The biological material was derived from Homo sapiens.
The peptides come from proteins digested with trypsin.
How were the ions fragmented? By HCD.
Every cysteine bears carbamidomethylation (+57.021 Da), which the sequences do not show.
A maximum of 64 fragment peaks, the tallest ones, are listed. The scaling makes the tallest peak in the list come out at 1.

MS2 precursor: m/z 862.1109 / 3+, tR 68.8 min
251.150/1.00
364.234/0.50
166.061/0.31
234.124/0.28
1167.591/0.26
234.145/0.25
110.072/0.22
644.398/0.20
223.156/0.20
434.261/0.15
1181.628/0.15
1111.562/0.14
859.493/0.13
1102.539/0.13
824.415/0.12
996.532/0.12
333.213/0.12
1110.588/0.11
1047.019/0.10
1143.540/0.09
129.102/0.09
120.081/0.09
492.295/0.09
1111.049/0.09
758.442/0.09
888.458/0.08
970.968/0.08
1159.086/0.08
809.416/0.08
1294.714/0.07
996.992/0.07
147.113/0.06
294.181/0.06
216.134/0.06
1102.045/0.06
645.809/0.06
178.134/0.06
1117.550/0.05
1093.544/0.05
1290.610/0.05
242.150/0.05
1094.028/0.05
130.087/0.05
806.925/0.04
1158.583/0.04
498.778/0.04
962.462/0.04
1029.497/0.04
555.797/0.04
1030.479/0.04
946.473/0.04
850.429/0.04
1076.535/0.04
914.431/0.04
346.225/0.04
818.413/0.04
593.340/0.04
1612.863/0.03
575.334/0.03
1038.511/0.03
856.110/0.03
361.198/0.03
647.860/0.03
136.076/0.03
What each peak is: 147.113 [y1] | 234.145 [y2] | 333.213 [y3] | 434.261 [y4] | 644.398 [y6] | 758.442 [y7] | 859.493 [y8] | 498.778 [y9++] | 1110.588 [y10] | 555.797 [y10++] | 1181.628 [y11] | 1294.714 [y12] | 647.860 [y12++] | 806.925 [y15++] | 888.458 [y16++] | 1047.019 [y19++] | 1111.049 [y20++] | 1167.591 [y21++] | 824.415 [y22+++] | 251.150 [b2] | 364.234 [b3] | 492.295 [b4] | 593.340 [b5] | 809.416 [b7] | 1029.497 [b9] | 1143.540 [b10] | 1290.610 [b11] | 645.809 [b11++] | 970.968 [b17++] | 129.102 [y1-H2O] | 130.087 [y1-NH3] | 216.134 [y2-H2O] | 1038.511 [y19-NH3++] | 1102.045 [y20-H2O++] | 1102.539 [y20-NH3++] | 1158.583 [y21-H2O++] | 1159.086 [y21-NH3++] | 346.225 [b3-H2O] | 575.334 [b5-H2O] | 962.462 [b17-NH3++] | 1117.550 [b20-H2O++] | 223.156 [a2] | 856.110 [precursor-H2O+++] | 242.150 [internal LQ] | 110.072 [imm(H)] | 120.081 [imm(F)] | 136.076 [imm(Y)]
Assignment: IHLQTTDYGNFLANHTNPLTVSK (prob. 99%)
PTMs: none; Chemical formula: C115H178N32O36; Monoisotopic mass: 2583.3082 Da; Source protein: V-type proton ATPase subunit d 2 (ATP6V0D2, Q8N8Y2); Residues: 47-69; Observed mass: 2583.311 Da; Order taken from the database: T6-D7, P18-L19